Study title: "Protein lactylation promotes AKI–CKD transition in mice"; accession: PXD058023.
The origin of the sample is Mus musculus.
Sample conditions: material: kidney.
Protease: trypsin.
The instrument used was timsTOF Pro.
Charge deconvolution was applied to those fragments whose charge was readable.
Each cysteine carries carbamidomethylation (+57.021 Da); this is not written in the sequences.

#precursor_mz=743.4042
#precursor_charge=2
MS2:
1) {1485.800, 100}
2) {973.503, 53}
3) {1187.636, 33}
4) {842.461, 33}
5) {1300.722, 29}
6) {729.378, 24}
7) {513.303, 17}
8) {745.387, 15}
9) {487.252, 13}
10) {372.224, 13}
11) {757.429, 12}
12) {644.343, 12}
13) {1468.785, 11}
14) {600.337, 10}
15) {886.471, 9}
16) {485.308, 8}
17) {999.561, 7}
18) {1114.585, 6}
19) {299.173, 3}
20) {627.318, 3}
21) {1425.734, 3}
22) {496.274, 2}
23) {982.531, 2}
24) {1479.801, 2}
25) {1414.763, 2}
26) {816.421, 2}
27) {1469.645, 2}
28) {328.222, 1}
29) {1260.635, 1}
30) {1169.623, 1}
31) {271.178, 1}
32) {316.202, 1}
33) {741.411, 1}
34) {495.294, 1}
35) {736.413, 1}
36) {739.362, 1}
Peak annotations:
ion	m/z
y3	372.224
y4	487.252
y5	600.337
y6	729.378
y7	842.461
y8	973.503
y9	1187.636
y10	1300.722
y11	1414.763
b3	299.173
b4	513.303
b5	644.343
b6	757.429
b7	886.471
b8	999.561
b9	1114.585
y9-H2O	1169.623
b4-H2O	495.294
b4-NH3	496.274
b5-NH3	627.318
b8-NH3	982.531
a3	271.178
a4	485.308
precursor	1485.800
IK[hydroxyisobutyryl] internal	328.222
Proposed peptide: ANIK[hydroxyisobutyryl]MLEIDPQK [good]
Mods: hydroxyisobutyrylation on K4
Calculated monoisotopic mass: 1484.7909 Da
Precursor mass error: +2.0 ppm
Cleavages seen: 9 of 11
Protein match: Acetyl-CoA acetyltransferase, mitochondrial (Acat1, Q8QZT1)
Location: 359-370
Neutral mass: 1484.794 Da